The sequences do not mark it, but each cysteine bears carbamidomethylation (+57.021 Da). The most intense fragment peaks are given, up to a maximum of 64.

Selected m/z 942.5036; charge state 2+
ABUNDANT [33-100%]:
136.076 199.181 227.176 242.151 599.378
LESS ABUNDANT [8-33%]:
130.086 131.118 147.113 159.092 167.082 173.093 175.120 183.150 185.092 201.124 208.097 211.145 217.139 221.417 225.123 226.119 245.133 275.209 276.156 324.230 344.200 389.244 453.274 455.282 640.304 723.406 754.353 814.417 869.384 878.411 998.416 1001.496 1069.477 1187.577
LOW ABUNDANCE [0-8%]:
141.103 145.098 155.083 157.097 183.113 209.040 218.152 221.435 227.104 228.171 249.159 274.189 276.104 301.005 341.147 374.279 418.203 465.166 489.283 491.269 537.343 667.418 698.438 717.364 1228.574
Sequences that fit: {"ILIDNKWYDADYVKK": "99%"}
Modifications: none; Calculated mass: 1882.9829 Da; From protein: Nitrite oxidoreductase subunit A (narG, Q1PZD8); Protein positions: 365-379; Species: Kuenenia stuttgartiensis
Annotated peaks:
147.113,y1
275.209,y2
374.279,y3
537.343,y4
723.406,y6
1001.496,y8
1187.577,y9
227.176,b2
130.086,y1-17
199.181,a2
465.166,internal YDAD
136.076,Y immonium
159.092,W immonium

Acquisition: Species in the dataset: Candidatus Kuenenia stuttgartensis and Candidatus Brocadia sapporoensis. Conditions of this sample: material: enrichment culture biomass. The sample was digested using trypsin. Peptides were fragmented with HCD and the spectra were recorded on Q Exactive.